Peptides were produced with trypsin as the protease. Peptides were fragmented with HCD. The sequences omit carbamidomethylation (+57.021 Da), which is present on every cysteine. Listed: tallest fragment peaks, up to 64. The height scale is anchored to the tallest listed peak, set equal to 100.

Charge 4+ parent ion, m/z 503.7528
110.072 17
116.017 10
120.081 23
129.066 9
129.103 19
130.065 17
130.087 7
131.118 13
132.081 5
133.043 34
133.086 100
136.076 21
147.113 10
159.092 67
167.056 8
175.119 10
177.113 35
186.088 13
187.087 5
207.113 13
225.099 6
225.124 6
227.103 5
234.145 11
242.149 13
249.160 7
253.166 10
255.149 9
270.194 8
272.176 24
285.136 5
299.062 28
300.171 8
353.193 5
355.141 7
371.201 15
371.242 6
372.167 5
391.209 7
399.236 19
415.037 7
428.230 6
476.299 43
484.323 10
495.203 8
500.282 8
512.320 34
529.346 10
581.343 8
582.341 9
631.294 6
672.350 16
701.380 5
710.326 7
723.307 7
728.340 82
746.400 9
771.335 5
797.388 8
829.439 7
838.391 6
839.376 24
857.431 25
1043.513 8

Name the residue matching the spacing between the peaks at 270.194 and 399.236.
Observed 129.042, residue mass 129.043, matched to glutamate (E).

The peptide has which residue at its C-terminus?
That is lysine (K).

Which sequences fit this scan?
LRELCGQWLQPEMHSK
Confidence in the match: 0.99
Also possible: n/a

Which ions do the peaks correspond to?
imm(H): 110.072
y1-H2O: 129.103
y1-NH3: 130.087
imm(C(cam)): 133.043
y1: 147.113
imm(W): 159.092
y2: 234.145
b2-NH3: 253.166
b2: 270.194
y3-H2O: 353.193
y3: 371.201
a3: 371.242
int GQW: 372.167
b3: 399.236
int QWL: 428.230
a4: 484.323
int PEMH: 495.203
b4: 512.320
y5: 631.294
b5: 672.350
y6-H2O: 710.326
y6: 728.340
a7: 829.439
y7-H2O: 838.391
y7-NH3: 839.376
b7: 857.431
b8: 1043.513

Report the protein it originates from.
Zinc finger protein with KRAB and SCAN domains 4 (ZKSCAN4, Q969J2), residues 74 to 89.

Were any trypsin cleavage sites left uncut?
n = 1; after R2.

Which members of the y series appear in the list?
y1, y2, y3, y5 and y6.

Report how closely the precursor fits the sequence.
The calculated m/z comes out at 503.7515, for an error of +2.6 ppm.